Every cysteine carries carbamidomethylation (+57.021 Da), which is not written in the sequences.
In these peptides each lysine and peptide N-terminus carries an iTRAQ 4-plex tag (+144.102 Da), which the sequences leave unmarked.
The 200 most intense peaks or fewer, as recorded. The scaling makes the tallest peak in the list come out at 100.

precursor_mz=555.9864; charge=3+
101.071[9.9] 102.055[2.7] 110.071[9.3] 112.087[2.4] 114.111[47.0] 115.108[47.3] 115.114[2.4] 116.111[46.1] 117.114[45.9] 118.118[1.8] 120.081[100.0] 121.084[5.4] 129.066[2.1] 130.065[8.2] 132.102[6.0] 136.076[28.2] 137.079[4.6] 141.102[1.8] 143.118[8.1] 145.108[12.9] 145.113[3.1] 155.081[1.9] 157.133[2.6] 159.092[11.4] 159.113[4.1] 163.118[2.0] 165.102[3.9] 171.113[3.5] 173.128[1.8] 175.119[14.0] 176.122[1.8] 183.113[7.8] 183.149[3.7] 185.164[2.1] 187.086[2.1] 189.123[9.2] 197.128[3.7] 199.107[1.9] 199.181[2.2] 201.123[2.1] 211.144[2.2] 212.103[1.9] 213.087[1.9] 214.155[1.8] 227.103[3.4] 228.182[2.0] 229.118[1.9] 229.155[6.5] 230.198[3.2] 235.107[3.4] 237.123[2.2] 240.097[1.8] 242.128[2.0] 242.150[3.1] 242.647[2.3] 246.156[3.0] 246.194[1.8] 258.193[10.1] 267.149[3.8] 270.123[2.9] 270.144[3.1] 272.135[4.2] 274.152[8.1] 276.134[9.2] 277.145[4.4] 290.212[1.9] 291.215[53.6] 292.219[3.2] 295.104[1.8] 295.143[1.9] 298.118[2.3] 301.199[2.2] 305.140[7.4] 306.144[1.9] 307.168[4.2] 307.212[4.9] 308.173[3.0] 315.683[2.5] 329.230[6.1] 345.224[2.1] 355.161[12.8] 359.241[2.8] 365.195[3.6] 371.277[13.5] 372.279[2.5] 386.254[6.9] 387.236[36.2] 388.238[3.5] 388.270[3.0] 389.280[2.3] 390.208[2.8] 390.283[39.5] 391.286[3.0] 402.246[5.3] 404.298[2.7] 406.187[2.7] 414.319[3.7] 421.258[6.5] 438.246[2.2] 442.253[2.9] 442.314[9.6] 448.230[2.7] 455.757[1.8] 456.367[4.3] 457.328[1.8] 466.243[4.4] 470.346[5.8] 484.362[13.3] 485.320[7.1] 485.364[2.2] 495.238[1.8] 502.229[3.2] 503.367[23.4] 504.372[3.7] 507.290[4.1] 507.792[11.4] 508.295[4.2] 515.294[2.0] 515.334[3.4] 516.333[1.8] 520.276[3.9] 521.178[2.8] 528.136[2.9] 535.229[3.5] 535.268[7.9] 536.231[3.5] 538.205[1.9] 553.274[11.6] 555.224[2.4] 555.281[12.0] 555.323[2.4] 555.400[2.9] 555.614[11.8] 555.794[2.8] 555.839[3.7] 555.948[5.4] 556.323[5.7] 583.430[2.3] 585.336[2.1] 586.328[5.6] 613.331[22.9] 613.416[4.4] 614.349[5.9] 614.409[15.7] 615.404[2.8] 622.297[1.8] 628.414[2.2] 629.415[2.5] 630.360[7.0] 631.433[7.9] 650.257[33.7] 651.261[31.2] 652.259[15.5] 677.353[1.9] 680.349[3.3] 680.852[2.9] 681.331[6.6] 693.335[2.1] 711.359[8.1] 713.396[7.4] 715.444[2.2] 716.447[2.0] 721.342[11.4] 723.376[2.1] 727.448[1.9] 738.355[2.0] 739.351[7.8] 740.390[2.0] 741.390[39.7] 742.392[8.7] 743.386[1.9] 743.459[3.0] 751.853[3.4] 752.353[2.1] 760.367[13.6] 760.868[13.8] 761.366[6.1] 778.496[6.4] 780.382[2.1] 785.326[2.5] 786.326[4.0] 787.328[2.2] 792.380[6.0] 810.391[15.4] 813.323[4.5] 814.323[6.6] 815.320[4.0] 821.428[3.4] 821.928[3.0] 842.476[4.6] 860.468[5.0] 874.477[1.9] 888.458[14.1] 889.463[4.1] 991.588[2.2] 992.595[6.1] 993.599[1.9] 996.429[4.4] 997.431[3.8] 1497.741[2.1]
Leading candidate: ELPEQFFQLVK (confidence 99%)
Modified residues: only the fixed ones
Explained intensity: 44%
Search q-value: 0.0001
Protein: Leucine-rich repeat-containing protein 1 (Lrrc1, Q80VQ1)
Precursor neutral mass: 1664.937 Da
What each peak is:
m/z 101.071: Q immonium
m/z 102.055: E immonium
m/z 114.111: tag reporter
m/z 115.108: tag reporter
m/z 115.114: tag reporter
m/z 116.111: tag reporter
m/z 117.114: tag reporter
m/z 118.118: tag reporter isotope
m/z 120.081: F immonium
m/z 121.084: F immonium isotope
m/z 145.108: whole tag
m/z 246.156: a1
m/z 274.152: b1
m/z 291.215: y1
m/z 292.219: y1 isotope
m/z 355.161: int(PEQ)
m/z 359.241: a2
m/z 387.236: b2
m/z 388.238: b2 isotope
m/z 390.283: y2
m/z 391.286: y2 isotope
m/z 502.229: int(PEQF)
m/z 503.367: y3
m/z 504.372: y3 isotope
m/z 585.336: a4
m/z 613.331: b4
m/z 613.416: y4-H2O
m/z 713.396: a5
m/z 723.376: b5-H2O
m/z 741.390: b5
m/z 742.392: b5 isotope
m/z 778.496: y5
m/z 860.468: a6
m/z 888.458: b6
m/z 889.463: b6 isotope

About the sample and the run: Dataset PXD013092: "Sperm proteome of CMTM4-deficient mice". Species of origin: Mus musculus. Recorded for this sample: material: sperm; itraq mix: Cmtm4 knockout and wild type. Enzymatic digestion was performed using trypsin. Spectra were acquired on Q Exactive.